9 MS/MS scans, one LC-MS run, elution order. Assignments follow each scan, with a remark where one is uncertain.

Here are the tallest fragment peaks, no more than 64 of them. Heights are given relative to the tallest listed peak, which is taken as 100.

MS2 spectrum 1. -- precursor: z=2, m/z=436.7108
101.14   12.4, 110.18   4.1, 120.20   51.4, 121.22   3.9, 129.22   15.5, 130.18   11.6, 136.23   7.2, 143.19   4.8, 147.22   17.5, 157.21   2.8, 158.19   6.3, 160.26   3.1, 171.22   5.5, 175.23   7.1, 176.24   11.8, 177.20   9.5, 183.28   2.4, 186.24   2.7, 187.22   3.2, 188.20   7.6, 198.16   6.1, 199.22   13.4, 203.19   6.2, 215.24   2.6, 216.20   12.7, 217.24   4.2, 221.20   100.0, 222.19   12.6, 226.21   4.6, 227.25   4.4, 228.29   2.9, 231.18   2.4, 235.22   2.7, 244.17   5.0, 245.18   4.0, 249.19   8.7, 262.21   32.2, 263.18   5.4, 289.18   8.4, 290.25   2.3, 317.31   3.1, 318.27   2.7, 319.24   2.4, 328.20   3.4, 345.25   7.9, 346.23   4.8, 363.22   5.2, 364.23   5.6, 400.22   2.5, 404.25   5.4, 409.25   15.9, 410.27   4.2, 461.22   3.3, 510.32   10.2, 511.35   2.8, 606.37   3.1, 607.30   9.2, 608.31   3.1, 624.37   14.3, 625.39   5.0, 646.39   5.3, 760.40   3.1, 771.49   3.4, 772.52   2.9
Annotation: 147.22 -> y1 +K | 262.21 -> y2 +D | 409.25 -> y3 +F | 510.32 -> y4 +T | 624.37 -> y5 +N | 771.49 -> y6 +F | 249.19 -> b2 +TF | 363.22 -> b3 +N | 129.22 -> y1-H2O | 244.17 -> y2-H2O | 606.37 -> y5-H2O | 607.30 -> y5-NH3 | 231.18 -> b2-H2O | 345.25 -> b3-H2O | 221.20 -> a2 | 120.20 -> Imm-F | 410.27 -> y3 13C | 511.35 -> y4 13C | 608.31 -> y5-NH3 13C | 625.39 -> y5 13C
Leading candidate: TFNTFDK (confidence 98%)
Theoretical neutral mass: 871.4076 Da; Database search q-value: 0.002; Species: Apis mellifera; Measured neutral mass: 871.407 Da

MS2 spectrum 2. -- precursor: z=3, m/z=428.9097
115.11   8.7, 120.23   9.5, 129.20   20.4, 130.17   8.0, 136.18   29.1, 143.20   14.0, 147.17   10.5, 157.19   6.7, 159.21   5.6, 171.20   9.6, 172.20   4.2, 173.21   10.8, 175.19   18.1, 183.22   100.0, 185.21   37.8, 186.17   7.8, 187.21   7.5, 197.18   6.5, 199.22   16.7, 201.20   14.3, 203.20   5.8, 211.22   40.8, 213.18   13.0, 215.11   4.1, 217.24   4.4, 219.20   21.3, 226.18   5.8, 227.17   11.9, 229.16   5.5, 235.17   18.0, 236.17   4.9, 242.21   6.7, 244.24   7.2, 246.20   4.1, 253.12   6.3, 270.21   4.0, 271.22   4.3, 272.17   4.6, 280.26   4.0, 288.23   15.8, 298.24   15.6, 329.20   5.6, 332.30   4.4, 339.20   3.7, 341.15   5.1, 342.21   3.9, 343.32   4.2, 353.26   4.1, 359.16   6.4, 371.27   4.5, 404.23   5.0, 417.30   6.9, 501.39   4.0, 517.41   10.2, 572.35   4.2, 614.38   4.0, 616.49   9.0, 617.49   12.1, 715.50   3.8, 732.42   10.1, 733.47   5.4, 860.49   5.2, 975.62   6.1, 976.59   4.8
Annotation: 175.19 -> y1 +R | 288.23 -> y2 +I | 417.30 -> y3 +E | 617.49 -> y5 +TV | 732.42 -> y6 +D | 860.49 -> y7 +K | 975.62 -> y8 +D | 213.18 -> b2 +VL | 157.19 -> y1-H2O | 270.21 -> y2-H2O | 271.22 -> y2-NH3 | 185.21 -> a2 | 733.47 -> y6 13C | 976.59 -> y8 13C
Leading candidate: VLPDKDTVEIR (confidence 99%)
Theoretical neutral mass: 1283.7085 Da; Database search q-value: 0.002; Species: Apis mellifera; Measured neutral mass: 1283.707 Da

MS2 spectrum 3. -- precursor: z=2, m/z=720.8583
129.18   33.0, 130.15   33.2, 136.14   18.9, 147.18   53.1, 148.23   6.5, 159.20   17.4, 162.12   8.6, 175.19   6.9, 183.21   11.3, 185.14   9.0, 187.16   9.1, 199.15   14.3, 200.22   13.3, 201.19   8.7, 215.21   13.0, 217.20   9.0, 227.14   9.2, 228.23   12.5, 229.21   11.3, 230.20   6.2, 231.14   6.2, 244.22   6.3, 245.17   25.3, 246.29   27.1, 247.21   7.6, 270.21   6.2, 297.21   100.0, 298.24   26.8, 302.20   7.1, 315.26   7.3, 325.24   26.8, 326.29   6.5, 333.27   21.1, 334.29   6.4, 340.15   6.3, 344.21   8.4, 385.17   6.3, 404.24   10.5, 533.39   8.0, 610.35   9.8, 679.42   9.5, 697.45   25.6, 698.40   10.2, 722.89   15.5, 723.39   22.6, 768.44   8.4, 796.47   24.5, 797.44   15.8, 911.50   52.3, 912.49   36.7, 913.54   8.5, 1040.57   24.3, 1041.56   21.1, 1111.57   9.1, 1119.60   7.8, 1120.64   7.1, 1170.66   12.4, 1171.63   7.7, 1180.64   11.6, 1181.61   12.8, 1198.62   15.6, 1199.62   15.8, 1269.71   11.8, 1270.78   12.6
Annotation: nothing assigned
Leading candidate: unassigned
Measured neutral mass: 1439.702 Da

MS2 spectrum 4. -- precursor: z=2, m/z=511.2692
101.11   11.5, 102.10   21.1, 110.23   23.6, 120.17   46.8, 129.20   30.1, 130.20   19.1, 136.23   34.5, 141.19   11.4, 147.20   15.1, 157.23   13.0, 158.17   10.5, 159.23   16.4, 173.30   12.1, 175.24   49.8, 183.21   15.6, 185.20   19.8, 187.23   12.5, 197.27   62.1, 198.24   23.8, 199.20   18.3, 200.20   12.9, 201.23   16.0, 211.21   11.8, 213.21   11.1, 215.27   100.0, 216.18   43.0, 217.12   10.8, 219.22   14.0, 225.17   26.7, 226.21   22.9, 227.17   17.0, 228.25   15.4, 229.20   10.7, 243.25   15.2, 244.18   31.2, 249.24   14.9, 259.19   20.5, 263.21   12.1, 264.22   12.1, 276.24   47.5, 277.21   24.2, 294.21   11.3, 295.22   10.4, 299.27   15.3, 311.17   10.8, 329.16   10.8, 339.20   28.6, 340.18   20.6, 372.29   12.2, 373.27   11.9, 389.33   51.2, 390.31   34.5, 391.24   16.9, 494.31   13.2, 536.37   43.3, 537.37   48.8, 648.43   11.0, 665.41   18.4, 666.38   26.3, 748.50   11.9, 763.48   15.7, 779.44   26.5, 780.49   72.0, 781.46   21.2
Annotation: 175.24 -> y1 +R | 276.24 -> y2 +T | 389.33 -> y3 +L | 244.18 -> b2 +KD | 373.27 -> b3 +E | 536.37 -> b4 +Y | 259.19 -> y2-NH3 | 372.29 -> y3-NH3 | 101.11 -> a1 | 136.23 -> Imm-Y
Leading candidate: KDEYPLTR (confidence 75%) or something else (confidence 25%)
Measured neutral mass: 1020.524 Da

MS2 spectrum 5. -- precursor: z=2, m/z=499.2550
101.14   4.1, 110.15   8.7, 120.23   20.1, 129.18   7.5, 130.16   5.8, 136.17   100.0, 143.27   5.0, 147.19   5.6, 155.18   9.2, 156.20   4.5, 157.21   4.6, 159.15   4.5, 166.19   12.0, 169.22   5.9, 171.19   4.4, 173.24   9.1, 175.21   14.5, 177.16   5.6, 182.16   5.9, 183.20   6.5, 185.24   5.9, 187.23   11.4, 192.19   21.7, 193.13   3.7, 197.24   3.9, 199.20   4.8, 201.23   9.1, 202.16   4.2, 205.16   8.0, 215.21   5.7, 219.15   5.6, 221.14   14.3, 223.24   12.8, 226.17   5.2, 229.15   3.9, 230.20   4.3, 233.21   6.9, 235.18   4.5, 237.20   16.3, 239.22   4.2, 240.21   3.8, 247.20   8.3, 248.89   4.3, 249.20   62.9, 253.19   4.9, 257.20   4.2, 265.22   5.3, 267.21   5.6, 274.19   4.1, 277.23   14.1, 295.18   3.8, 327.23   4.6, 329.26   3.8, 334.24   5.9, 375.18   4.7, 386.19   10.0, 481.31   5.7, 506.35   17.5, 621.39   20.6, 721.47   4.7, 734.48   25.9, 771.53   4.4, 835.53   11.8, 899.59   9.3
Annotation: nothing assigned
Leading candidate: none found
Measured neutral mass: 996.495 Da

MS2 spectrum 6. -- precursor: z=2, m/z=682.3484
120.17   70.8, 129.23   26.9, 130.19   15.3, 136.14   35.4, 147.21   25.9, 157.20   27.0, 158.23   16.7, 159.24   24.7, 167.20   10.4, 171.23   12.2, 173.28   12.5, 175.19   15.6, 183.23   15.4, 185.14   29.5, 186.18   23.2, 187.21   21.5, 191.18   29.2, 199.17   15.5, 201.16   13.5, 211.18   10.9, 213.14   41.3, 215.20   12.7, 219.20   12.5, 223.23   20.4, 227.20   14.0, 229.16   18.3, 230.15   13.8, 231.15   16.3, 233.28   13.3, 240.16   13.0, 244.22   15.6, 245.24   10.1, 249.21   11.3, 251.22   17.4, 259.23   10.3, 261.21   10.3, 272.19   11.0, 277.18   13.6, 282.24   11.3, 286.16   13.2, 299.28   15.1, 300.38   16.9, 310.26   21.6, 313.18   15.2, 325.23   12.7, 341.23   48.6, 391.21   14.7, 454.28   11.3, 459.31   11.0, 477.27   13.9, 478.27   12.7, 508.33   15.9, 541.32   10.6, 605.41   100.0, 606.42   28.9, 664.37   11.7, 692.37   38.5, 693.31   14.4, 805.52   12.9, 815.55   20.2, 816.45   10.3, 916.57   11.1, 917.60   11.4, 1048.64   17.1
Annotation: 147.21 -> y1 +K | 310.26 -> y2 +Y | 508.33 -> y4 +PT | 605.41 -> y5 +P | 692.37 -> y6 +S | 805.52 -> y7 +L | 1048.64 -> y9 +DQ | 219.20 -> b2 +FA | 916.57 -> y8-NH3 | 201.16 -> b2-H2O | 541.32 -> b5-H2O | 191.18 -> a2 | 136.14 -> Imm-Y | 606.42 -> y5 13C | 693.31 -> y6 13C
Leading candidate: FAPDQLSPPTYK (confidence 99%)
Theoretical neutral mass: 1362.6820 Da; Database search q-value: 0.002; Species: Apis mellifera; Measured neutral mass: 1362.682 Da

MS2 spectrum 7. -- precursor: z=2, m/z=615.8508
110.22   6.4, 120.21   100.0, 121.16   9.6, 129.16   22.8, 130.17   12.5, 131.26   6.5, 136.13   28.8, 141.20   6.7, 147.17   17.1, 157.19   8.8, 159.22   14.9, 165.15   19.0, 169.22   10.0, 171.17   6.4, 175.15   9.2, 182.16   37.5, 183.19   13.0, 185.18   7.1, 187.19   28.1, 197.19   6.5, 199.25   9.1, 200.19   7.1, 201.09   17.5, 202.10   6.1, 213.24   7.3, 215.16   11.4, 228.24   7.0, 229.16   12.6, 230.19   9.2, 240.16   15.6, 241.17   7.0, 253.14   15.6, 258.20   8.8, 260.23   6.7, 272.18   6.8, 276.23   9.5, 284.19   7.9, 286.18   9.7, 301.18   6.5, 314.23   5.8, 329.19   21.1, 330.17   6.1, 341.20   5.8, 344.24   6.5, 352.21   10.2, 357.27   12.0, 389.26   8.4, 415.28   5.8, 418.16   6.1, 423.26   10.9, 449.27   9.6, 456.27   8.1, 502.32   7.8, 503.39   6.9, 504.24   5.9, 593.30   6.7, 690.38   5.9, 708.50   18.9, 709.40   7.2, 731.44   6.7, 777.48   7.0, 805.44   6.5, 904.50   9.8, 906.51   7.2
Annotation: nothing assigned
Leading candidate: no peptide assigned
Measured neutral mass: 1229.687 Da

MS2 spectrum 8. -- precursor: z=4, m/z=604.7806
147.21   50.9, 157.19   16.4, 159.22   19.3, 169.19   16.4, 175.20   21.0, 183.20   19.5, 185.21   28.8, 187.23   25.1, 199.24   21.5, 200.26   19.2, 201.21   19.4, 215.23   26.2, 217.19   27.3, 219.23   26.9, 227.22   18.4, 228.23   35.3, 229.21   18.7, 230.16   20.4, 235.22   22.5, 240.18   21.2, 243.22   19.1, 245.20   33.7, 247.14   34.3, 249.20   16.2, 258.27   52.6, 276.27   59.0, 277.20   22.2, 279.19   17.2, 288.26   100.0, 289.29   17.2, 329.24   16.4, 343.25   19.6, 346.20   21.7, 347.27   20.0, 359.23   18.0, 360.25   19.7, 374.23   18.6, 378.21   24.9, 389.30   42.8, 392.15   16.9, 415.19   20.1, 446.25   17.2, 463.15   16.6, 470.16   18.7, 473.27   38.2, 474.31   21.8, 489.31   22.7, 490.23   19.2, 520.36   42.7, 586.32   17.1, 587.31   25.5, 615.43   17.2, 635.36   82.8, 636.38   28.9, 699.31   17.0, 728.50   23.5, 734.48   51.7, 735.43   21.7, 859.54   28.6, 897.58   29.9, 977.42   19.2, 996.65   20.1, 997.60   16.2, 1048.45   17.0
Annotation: nothing assigned
Leading candidate: unknown
Measured neutral mass: 2415.093 Da

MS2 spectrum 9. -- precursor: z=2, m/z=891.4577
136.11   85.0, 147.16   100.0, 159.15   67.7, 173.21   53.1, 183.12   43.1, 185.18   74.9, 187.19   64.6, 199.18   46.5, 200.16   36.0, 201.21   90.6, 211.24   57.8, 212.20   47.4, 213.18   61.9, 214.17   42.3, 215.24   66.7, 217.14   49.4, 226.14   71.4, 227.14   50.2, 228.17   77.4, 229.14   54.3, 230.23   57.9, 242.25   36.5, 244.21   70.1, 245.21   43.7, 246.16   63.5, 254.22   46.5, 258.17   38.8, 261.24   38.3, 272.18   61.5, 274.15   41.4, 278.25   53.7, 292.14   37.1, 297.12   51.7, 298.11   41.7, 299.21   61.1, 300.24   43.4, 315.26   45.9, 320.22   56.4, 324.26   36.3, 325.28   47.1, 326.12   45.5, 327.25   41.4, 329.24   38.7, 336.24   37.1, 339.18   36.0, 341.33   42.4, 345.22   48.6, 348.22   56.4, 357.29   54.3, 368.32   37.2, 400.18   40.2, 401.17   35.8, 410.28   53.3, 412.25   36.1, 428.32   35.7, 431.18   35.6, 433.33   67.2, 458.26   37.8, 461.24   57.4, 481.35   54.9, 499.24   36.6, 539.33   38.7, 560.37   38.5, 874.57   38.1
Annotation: nothing assigned
Leading candidate: unknown
Measured neutral mass: 1780.901 Da

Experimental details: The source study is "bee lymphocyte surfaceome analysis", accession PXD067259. This one is from Apis mellifera. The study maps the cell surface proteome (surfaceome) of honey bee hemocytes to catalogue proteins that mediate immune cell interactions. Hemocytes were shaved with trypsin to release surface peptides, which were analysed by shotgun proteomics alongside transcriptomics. Digestion enzyme: trypsin. Precursors were fragmented using HCD; instrument: Orbitrap Exploris 240. Expect fragment mass errors of up to 0.5 m/z.